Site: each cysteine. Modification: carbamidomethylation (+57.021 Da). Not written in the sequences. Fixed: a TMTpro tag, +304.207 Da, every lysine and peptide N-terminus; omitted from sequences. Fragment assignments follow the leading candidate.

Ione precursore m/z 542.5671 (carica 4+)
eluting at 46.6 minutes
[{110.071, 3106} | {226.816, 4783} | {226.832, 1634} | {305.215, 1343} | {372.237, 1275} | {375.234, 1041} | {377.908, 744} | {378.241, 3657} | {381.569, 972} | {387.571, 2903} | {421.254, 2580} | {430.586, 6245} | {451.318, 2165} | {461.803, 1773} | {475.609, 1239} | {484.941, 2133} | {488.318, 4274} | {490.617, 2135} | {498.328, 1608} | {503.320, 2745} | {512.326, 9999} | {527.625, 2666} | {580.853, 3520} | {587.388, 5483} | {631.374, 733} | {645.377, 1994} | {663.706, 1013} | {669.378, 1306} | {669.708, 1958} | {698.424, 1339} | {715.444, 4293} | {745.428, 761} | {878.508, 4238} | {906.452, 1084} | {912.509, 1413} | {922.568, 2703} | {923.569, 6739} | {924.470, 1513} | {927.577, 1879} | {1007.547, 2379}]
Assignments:
y3	375.23
y4	488.32
y5	587.39
y6	715.44
y7	878.51
y8	1007.55
b3++	461.80
b4++	512.33
b5++	580.85
b5+++	387.57
b6++	645.38
b6+++	430.59
b7+++	484.94
b8+++	527.63
b11+++	631.37
y6-NH3	698.42
b4-H2O++	503.32
Imm-H	110.07
tag ion	305.22
Best hit: KQGTHEYQVLVTR (prob. 0.99)
Chemical formula: C84[13C]14H161N23[15N]4O27
Theoretical neutral mass: 2166.2406 Da
Error: -0.6 ppm
Explained intensity: 59%
Backbone bonds with an ion: 9 of 12
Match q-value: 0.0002

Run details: Protease used: trypsin. Mass spectrometer used: Orbitrap Fusion Lumos.